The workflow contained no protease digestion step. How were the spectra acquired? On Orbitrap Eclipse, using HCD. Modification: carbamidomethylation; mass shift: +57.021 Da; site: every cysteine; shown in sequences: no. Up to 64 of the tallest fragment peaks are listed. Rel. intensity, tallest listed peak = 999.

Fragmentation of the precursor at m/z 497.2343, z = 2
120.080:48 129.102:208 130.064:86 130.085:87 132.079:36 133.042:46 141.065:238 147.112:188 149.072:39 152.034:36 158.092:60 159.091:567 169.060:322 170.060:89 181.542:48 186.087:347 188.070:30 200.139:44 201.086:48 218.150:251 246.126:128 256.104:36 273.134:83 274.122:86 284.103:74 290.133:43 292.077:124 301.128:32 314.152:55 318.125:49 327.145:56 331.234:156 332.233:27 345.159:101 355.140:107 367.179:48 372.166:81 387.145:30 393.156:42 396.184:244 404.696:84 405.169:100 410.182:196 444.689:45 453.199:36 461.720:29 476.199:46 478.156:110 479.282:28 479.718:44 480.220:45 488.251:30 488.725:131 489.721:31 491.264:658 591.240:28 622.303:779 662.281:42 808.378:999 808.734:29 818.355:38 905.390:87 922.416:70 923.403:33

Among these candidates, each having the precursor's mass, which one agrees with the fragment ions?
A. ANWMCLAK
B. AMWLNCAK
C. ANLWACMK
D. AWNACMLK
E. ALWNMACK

Answer A: ANWMCLAK.

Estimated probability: 0.99
Peak labels:
y1-H2O 129.102
y1-NH3 130.085
imm. C(cam) 133.042
y1 147.112
a2 158.092
imm. W 159.091
b2-NH3 169.060
b2 186.087
y2-H2O 200.139
y2 218.150
int. CL-CO 246.126
int. NW-CO 273.134
int. CL 274.122
int. WM-CO 290.133
int. MC 292.077
int. NW 301.128
int. WM 318.125
y3 331.234
int. CLA 345.159
b3-NH3 355.140
b3 372.166
y6-NH3++ 396.184
y6++ 404.696
y7-NH3++ 453.199
y7++ 461.720
int. MCLA 476.199
int. WMC 478.156
parent-NH3++ 488.725
y4 491.264
int. WMCL 591.240
y5 622.303
y6 808.378
y7-NH3 905.390
y7 922.416